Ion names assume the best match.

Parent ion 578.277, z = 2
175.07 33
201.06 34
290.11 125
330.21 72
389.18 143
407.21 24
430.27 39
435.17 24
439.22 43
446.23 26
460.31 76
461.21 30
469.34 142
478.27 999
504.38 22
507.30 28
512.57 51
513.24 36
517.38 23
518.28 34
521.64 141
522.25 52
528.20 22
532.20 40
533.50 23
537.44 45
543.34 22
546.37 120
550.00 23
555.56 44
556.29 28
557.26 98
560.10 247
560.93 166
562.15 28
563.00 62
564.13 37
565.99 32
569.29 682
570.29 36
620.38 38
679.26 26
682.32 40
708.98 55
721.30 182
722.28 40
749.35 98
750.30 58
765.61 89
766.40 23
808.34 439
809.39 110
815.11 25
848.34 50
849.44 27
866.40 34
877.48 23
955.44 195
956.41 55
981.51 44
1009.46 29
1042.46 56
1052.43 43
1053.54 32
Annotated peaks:
* 175.07 = y1
* 290.11 = y2
* 389.18 = y3
* 460.31 = y4
* 721.30 = y6
* 808.34 = y7
* 955.44 = y8
* 478.27 = y8(2+)
* 1042.46 = y9
* 521.64 = y9(2+)
* 201.06 = b2
* 435.17 = b4
* 866.40 = b8
* 981.51 = b9
* 556.29 = y5-H2O
* 557.26 = y5-NH3
* 469.34 = y8-H2O(2+)
* 330.21 = b3-H2O
* 679.26 = b6-NH3
* 749.35 = b7-H2O
* 848.34 = b8-H2O
* 407.21 = a4
* 569.29 = p-H2O(2+)
* 461.21 = y4 13C
* 722.28 = y6 13C
* 809.39 = y7 13C
* 956.41 = y8 13C
Interpretation: LSFSM[Oxidation]NAVDR, probability 0.99
Modified residues: oxidation on M5 | Elemental formula: C48H78N14O17S | Explained intensity: 69% | Backbone bonds with an ion: 8 of 9 | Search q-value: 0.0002

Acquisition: The sample is from Haloferax volcanii. Experimental condition: strain: H66; genotype: wild type; material: cells; extract: cytosolic fraction; medium: Hv-Ca medium with uracil; time: exponential phase (OD650 0.6-0.74). Protease: trypsin. The instrument in this experiment was LTQ Orbitrap Velos; ions were fragmented by CID. Expect fragment mass errors of up to 0.5 m/z.